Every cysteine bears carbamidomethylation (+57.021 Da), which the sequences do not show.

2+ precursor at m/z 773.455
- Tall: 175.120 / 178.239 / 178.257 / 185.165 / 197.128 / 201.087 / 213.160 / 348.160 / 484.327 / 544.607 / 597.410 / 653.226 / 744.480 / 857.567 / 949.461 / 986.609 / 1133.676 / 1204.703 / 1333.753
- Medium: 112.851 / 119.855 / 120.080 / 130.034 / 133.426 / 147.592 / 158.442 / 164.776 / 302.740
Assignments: 175.12 = y1 +R, 484.33 = y4 +PVI, 597.41 = y5 +L, 744.48 = y6 +F, 857.57 = y7 +I, 986.61 = y8 +E, 1133.68 = y9 +F, 1204.70 = y10 +A, 1333.75 = y11 +E, 213.16 = b2 +VL, 185.17 = a2, 197.13 = internal-PV, 201.09 = internal-EA, 348.16 = internal-EAF, 120.08 = immonium F
Likeliest peptide: VLEAFEIFLPVIR (0.99)
Formula: C76H120N16O18; Bonds covered: 9 of 12; From protein: adenosine deaminase (adah-1, H2KYI5); Observed mass: 1544.895 Da; Order not fixed by the main ion series: V1-L2, P10-I12

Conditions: Material from Caenorhabditis elegans was analysed. The study asks how two protective Pseudomonas isolates from the natural C. elegans microbiota change the host proteome. Wild-type worms were raised on peptone-free medium plates with lawns of P. lurida MYb11, P. fluorescens MYb115 or the control E. coli OP50, and were harvested as young adults, with four biological replicates per diet. Conditions of this sample: material: whole body; genotype: wild type; treatment: Escherichia coli OP50 (control); time: 12 h post L4 (young adult); medium: peptone-free medium plates. Digest: trypsin. The mass spectrometer used was Orbitrap Fusion Lumos, with HCD as the fragmentation method.